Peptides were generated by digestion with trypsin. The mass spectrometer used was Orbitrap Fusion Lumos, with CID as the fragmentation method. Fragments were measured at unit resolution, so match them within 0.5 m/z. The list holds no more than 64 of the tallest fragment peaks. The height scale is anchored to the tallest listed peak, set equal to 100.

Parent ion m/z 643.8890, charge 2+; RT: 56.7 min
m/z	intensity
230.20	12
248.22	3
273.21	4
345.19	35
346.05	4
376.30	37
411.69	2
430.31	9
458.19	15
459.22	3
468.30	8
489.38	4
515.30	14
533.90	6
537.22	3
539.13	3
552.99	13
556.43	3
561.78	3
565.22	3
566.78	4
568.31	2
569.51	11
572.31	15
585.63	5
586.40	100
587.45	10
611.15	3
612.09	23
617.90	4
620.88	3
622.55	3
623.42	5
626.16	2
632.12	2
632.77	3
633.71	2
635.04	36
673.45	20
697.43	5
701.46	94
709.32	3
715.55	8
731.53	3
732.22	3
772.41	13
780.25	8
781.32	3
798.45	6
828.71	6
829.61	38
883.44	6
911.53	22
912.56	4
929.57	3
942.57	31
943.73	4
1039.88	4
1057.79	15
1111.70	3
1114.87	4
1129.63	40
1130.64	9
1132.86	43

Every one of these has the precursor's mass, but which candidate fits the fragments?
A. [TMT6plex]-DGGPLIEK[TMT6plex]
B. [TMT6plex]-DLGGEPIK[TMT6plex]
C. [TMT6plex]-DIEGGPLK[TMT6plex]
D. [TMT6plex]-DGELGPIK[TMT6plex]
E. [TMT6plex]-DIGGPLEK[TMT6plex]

Answer: B, [TMT6plex]-DLGGEPIK[TMT6plex].

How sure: 99%
Peak annotations: b1 at 345.19, y1 at 376.30, a2 at 430.31, b2 at 458.19, b2 iso1 at 459.22, y2 at 489.38, b3 at 515.30, y3-18 at 568.31, b4 at 572.31, y3 at 586.40, y3 iso1 at 587.45, parent-18^2 at 635.04, a5 at 673.45, y4-18 at 697.43, b5 at 701.46, y4 at 715.55, y5 at 772.41, b6 at 798.45, y6 at 829.61, b7 at 911.53, b7 iso1 at 912.56, y7 at 942.57, y7 iso1 at 943.73